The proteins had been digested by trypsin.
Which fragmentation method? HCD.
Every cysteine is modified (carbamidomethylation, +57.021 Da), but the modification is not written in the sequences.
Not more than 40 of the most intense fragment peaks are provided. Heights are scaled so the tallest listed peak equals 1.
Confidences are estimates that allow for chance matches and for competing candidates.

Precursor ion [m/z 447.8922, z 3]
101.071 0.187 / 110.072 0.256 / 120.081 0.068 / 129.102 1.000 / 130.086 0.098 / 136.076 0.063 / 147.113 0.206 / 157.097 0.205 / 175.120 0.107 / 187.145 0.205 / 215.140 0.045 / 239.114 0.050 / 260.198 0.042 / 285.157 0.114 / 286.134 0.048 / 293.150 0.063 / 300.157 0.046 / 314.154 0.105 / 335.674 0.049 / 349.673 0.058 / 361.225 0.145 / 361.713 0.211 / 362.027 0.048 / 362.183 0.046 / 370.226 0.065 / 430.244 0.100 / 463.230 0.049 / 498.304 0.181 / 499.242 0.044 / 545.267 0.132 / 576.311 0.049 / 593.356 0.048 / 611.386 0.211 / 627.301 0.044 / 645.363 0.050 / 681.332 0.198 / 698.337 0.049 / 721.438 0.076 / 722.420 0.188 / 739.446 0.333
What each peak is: 175.120 y1, 430.244 y4, 545.267 y5, 362.183 b3, 499.242 b4, 627.301 b5, 314.154 b5²⁺, 698.337 b6, 349.673 b6²⁺, 101.071 Imm-Q, 110.072 Imm-H
Top candidate: [-17.0265]-QLHHQAVDSPAR
Assignment confidence: 99%
Mods: cyclisation to pyroglutamate on the N-terminus
Elemental formula: C57H88N20O18
Precursor mass error: -2.8 ppm
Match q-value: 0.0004
Measured neutral mass: 1340.655 Da